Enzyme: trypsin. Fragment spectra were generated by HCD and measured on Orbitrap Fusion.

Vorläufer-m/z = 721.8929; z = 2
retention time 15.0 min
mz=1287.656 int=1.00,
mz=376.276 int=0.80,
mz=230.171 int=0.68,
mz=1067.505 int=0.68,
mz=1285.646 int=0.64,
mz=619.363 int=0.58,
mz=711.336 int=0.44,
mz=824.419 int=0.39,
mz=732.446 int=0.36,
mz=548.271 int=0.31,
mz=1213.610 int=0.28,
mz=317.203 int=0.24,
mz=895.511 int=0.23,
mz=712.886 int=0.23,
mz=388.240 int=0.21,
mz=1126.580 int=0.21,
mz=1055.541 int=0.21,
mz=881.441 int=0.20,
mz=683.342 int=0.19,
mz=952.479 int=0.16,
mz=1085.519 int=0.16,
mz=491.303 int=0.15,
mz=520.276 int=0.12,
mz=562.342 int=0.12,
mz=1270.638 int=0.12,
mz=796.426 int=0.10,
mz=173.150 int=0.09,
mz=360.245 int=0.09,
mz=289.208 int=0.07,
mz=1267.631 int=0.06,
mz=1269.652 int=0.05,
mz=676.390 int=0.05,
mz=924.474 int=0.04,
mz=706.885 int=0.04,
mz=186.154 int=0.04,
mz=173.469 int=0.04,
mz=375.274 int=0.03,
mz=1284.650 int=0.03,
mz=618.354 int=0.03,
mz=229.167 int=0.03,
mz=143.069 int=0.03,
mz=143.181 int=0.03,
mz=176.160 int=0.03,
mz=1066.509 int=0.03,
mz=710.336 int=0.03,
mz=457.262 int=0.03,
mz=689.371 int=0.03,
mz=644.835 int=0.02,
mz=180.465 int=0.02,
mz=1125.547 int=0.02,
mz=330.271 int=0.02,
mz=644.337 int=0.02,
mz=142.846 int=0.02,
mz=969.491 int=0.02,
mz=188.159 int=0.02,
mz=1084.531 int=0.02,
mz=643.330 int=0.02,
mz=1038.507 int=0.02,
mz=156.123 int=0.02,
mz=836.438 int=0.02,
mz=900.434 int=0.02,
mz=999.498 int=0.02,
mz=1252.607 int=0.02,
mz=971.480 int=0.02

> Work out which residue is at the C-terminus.
Lysine, i.e. K.

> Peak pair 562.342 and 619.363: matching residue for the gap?
The distance between the peaks is 57.021, which fits the residue mass of glycine (G), 57.021.

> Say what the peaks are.
376.28 = y1 +K(tmt); 491.30 = y2 +D; 562.34 = y3 +A; 619.36 = y4 +G; 732.45 = y5 +L; 895.51 = y6 +Y; 1055.54 = y7 +C(cam); 1126.58 = y8 +A; 317.20 = b1 +(tmt)-S; 388.24 = b2 +A; 548.27 = b3 +C(cam); 711.34 = b4 +Y; 824.42 = b5 +L; 881.44 = b6 +G; 952.48 = b7 +A; 1067.51 = b8 +D; 1038.51 = y7-NH3; 289.21 = a1; 360.25 = a2; 520.28 = a3; 683.34 = a4; 796.43 = a5; 712.89 = precursor-H2O²⁺; 230.17 = whole tag

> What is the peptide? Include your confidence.
1. (tmt)-SAC(cam)YLGADK(tmt)	very strong, 99%

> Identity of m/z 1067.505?
m/z 1067.505 = b8; the first 8 residues (SACYLGAD), charge 1+.

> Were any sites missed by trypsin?
Zero missed sites.

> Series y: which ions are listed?
y1, y2, y3, y4, y5, y6, y7 and y8.